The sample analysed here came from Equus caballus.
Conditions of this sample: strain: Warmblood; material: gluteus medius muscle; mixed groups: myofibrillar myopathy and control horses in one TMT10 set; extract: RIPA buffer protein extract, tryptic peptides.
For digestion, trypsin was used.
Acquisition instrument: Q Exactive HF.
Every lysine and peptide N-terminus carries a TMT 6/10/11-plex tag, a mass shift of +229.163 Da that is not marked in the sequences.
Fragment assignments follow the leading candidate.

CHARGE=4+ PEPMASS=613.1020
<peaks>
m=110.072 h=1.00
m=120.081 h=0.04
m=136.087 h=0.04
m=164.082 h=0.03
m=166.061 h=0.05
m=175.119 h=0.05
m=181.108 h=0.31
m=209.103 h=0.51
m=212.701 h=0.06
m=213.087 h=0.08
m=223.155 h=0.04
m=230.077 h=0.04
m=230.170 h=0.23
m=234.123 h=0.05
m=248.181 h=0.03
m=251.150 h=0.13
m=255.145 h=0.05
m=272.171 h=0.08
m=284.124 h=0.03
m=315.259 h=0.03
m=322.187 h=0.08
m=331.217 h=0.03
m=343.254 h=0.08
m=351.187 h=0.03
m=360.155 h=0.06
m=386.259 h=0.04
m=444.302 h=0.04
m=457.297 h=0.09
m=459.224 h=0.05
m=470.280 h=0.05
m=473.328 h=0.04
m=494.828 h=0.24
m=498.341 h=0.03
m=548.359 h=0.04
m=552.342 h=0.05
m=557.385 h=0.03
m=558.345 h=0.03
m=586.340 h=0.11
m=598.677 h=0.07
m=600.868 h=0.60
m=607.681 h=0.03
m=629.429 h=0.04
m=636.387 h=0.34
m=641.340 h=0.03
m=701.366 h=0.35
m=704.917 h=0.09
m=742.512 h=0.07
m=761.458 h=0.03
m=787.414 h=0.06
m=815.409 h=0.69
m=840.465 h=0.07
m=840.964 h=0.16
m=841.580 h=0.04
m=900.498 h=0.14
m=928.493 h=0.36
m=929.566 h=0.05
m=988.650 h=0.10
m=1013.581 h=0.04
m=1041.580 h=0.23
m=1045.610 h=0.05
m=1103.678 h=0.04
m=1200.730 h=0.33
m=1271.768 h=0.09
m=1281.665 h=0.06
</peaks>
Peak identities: y1 +R (175.119); y2 +P (272.171); y3 +K (629.429); y4 +I (742.512); y5 +V (841.580); y6 +F (988.650); y6(2+) (494.828); y7 +D (1103.678); y7(2+) (552.342); y8 +P (1200.730); y8(2+) (600.868); y9 +A (1271.768); y9(2+) (636.387); y10(2+) +H (704.917); y10(3+) (470.280); y11(2+) +L (761.458); b1 +L (343.254); b2 +N (457.297); b3 +E (586.340); b4 +D (701.366); b5 +N (815.409); b6 +L (928.493); b7 +L (1041.580); y2-NH3 (255.145); a1 (315.259); a3 (558.345); a5 (787.414); a6 (900.498); a7 (1013.581); int HA-CO (181.108); int HA (209.103); int PD (213.087); int LH-CO (223.155); int DN (230.077); int LH (251.150); int APD (284.124); int LHA (322.187); int PDF (360.155); int PDFV (459.224); int PDFVIK (929.566); imm(H) (110.072); imm(F) (120.081); cleaved tag (230.170)
Peptide call: LNEDNLLHAPDFVIKPR, very strong, 99%
Mods: only the fixed ones
Monoisotopic mass: 2448.3895 Da
Precursor mass error: -4.3 ppm
Intensity explained: 88%
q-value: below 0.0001
Organism: Equus caballus